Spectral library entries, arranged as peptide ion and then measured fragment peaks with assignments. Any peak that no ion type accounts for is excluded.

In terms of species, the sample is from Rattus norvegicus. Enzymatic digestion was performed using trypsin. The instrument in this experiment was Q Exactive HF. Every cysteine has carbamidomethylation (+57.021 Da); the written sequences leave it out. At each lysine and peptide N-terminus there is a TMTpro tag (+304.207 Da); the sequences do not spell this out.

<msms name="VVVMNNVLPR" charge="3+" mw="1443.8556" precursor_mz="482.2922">
<mass_to_charge>158.092 175.119 186.124 214.118 229.093 246.091 255.145 272.172 305.214 328.161 360.133 368.229 376.288 385.256 404.283 475.356 484.324 503.351 574.424 581.340 598.367 602.419 695.383 712.410 733.460 826.423 843.450 847.502 925.492 942.518 944.519 961.546</mass_to_charge>
<intensity>0.024 0.170 0.033 0.026 0.073 0.057 0.204 0.278 0.071 0.060 0.026 0.038 0.112 0.352 0.595 0.054 0.212 1.000 0.066 0.051 0.223 0.765 0.177 0.388 0.171 0.166 0.175 0.081 0.028 0.022 0.040 0.047</intensity>
<assignment>"y1-NH3" "y1" "int(NV-CO)" "int(NV)" "int(NN)" "int(MN)" "y2-NH3" "y2" "intact tag" "int(NNV)" "int(MNN)" "y3-NH3" "a1" "y3" "b1" "a2" "y4" "b2" "a3" "y5-NH3" "y5" "b3" "y6-NH3" "y6" "b4" "y7-NH3" "y7" "b5" "y8-NH3" "y8" "b6-NH3" "b6"</assignment>
</msms>
Match confidence: 0.99

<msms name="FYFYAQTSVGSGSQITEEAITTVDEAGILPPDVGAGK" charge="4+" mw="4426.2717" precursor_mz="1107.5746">
<mass_to_charge>136.076 200.103 213.087 310.140 373.135 409.208 451.320 452.283 508.342 579.380 615.347 636.401 735.470 762.416 850.496 897.487 925.479 947.549 996.516 1026.591 1044.602 1096.583 1124.576 1157.686 1207.611 1225.623 1294.644 1312.655 1327.792 1393.713 1411.725 1450.732 1468.747 1555.777 1681.820 1809.881 1827.887 1922.965 1940.976 2353.135 2371.143</mass_to_charge>
<intensity>0.048 0.015 0.011 0.016 0.012 0.013 0.029 0.024 0.050 0.023 0.034 0.081 0.043 0.126 0.033 0.011 0.180 0.086 0.205 0.016 1.000 0.011 0.122 0.107 0.034 0.123 0.099 0.051 0.024 0.135 0.065 0.015 0.041 0.025 0.011 0.011 0.014 0.016 0.045 0.012 0.011</intensity>
<assignment>"imm Y" "int(AQ)" "int(PD)" "int(PPD)" "int(DEAG)" "int(PPDV)" "y1" "b1" "y2" "y3" "b2" "y4" "y5" "b3" "y6" "a4" "b4" "y7" "b5" "y8-H2O" "y8" "a6" "b6" "y9" "b7-H2O" "b7" "b8-H2O" "b8" "y11" "b9-H2O" "b9" "b10-H2O" "b10" "b11" "b13-H2O" "b14-H2O" "b14" "b15-H2O" "b15" "b19-H2O" "b19"</assignment>
</msms>
Match confidence: 0.99

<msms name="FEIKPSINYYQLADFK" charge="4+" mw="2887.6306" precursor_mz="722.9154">
<mass_to_charge>120.081 136.076 185.092 250.119 278.113 292.129 305.214 412.219 451.320 452.282 575.282 581.325 598.388 694.406 713.414 766.442 784.452 897.537 1007.586 1008.571 1025.595 1098.717 1126.711 1282.801 1292.786 1310.796 1395.886 1405.870 1423.882 1509.928 1537.923 1672.991 1682.971 1700.986 1836.054 1847.027 1864.050 1964.115 1975.085 1992.109 2105.193</mass_to_charge>
<intensity>0.083 0.388 0.019 0.027 0.020 0.044 0.048 0.082 0.258 0.026 0.033 0.061 0.262 0.067 0.296 0.021 0.282 0.107 0.021 0.024 0.024 0.048 1.000 0.019 0.068 0.147 0.085 0.040 0.203 0.052 0.784 0.197 0.018 0.675 0.083 0.027 0.215 0.036 0.019 0.174 0.028</intensity>
<assignment>"imm F" "imm Y" "int(PS)" "int(NY-CO)" "int(NY)" "int(YQ)" "intact tag" "int(PSIN)" "y1" "b1" "int(PSINY)" "b2" "y2" "b3" "y3" "y4-H2O" "y4" "y5" "y6-H2O" "y6-NH3" "y6" "a4" "b4" "a6" "b6-H2O" "b6" "a7" "b7-H2O" "b7" "a8" "b8" "a9" "b9-H2O" "b9" "a10" "b10-NH3" "b10" "a11" "b11-NH3" "b11" "b12"</assignment>
</msms>
Match confidence: 0.99

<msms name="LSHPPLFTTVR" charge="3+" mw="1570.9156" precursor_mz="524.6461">
<mass_to_charge>110.071 120.081 175.119 183.149 211.144 305.214 390.304 418.298 476.283 487.321 505.330 614.393 623.350 624.379 642.390 833.488 913.519 930.540</mass_to_charge>
<intensity>1.000 0.190 0.136 0.098 0.063 0.159 0.079 0.196 0.059 0.078 0.297 0.226 0.226 0.059 0.250 0.815 0.035 0.506</intensity>
<assignment>"imm H" "imm F" "y1" "int(PL-CO)" "int(PL)" "intact tag" "a1" "b1" "y4" "b2-H2O" "b2" "a3" "y5" "b3-H2O" "b3" "y7" "y8-NH3" "y8"</assignment>
</msms>
Match confidence: 0.99